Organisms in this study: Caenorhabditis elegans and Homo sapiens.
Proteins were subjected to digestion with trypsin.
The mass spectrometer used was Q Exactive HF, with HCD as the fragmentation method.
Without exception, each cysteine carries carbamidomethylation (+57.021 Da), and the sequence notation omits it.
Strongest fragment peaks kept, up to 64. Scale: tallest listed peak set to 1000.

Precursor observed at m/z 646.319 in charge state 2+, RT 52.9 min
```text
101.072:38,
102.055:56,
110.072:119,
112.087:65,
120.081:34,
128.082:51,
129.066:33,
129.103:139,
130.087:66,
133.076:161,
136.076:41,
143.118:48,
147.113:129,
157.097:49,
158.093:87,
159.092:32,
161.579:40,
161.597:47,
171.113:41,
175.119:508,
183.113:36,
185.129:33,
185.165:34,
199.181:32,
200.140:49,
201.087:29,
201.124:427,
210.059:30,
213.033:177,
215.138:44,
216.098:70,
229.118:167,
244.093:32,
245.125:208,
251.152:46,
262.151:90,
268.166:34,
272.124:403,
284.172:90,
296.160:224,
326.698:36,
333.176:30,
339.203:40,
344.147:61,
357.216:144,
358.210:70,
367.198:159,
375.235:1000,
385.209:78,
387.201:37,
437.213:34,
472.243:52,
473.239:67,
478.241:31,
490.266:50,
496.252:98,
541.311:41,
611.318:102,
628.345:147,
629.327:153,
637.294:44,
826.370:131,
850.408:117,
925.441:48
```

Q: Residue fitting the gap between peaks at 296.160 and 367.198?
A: For a gap of 71.038, the match is alanine (A), with residue mass 71.037.

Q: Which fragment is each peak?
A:
m/z 101.072: Q immonium
m/z 110.072: H immonium
m/z 129.103: y1-H2O+
m/z 130.087: y1-NH3+
m/z 147.113: y1+
m/z 268.166: a3+
m/z 284.172: y2+
m/z 296.160: b3+
m/z 339.203: a4+
m/z 367.198: b4+
m/z 478.241: y4-H2O+
m/z 496.252: y4+
m/z 826.370: y7+
m/z 925.441: y8+

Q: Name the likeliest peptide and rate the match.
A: (pyro)-QALAVSQDPDHK
Estimated confidence: 99%

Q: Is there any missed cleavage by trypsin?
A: None were missed.

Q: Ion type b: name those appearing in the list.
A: b3 and b4.

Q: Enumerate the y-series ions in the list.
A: y1, y2, y4, y7 and y8.